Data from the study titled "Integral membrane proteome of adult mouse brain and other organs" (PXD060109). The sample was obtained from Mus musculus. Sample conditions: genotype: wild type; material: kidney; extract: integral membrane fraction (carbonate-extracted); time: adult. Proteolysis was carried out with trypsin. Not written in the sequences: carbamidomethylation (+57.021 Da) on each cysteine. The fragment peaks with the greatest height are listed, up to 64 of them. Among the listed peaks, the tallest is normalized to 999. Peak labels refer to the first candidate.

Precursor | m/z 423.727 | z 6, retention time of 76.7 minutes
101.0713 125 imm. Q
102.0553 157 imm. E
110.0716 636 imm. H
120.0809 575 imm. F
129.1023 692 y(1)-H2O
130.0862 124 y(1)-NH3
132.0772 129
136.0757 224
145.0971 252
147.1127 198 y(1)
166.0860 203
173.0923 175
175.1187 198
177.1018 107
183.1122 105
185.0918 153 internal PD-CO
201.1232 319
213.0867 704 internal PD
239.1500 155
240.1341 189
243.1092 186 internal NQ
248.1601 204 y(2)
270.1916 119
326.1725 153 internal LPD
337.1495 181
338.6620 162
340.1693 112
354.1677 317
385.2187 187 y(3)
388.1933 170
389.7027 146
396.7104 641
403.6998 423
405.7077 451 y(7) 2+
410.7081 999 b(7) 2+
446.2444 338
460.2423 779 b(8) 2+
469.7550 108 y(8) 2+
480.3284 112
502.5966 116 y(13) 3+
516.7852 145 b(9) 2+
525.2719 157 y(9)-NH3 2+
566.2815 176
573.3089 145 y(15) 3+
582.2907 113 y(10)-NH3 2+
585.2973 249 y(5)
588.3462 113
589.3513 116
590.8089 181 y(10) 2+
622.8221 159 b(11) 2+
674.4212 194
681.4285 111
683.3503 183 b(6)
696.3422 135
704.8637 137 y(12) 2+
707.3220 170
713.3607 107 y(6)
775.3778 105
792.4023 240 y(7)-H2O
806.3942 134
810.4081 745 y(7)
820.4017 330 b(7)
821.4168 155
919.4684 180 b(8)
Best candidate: LGFHEVHVLPDINQKPQAEHTK
Assignment confidence: very strong
Modifications: none
Chemical formula: C114H177N33O33
From protein: Solute carrier family 12 member 3 (Slc12a3, P59158)
Protein positions: 869-890
Observed mass: 2536.318 Da
Residues the ladder does not order: L1-V6, N13-Q14, A18-E19